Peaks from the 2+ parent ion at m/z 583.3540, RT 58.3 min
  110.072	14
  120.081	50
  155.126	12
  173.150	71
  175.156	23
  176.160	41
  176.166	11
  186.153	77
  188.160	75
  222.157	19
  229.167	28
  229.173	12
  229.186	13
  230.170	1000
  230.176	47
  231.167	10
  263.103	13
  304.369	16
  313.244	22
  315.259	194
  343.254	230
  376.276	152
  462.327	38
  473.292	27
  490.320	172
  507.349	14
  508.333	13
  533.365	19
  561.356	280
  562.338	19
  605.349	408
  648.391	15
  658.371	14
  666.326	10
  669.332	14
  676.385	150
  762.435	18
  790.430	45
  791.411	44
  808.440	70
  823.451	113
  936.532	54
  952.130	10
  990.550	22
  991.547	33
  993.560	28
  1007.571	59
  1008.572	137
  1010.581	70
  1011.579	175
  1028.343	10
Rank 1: (tmt)-LAFDGGK(tmt), 40%
Observed mass: 1164.693 Da
Fragment annotation: 376.28 = y1; 490.32 = y3; 605.35 = y4; 823.45 = y6; 343.25 = b1; 561.36 = b3; 676.39 = b4; 790.43 = b6; 473.29 = y3-NH3; 658.37 = b4-H2O; 315.26 = a1; 533.37 = a3; 648.39 = a4; 762.44 = a6; 263.10 = int(FD); 120.08 = imm F; 230.17 = tag ion

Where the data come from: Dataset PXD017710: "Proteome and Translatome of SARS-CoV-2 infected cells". Species: Homo sapiens. Sample conditions: run type: fraction series; material: cells; fraction: 5. Digestion of the proteins employed trypsin. Run on Q Exactive HF, fragmented with HCD.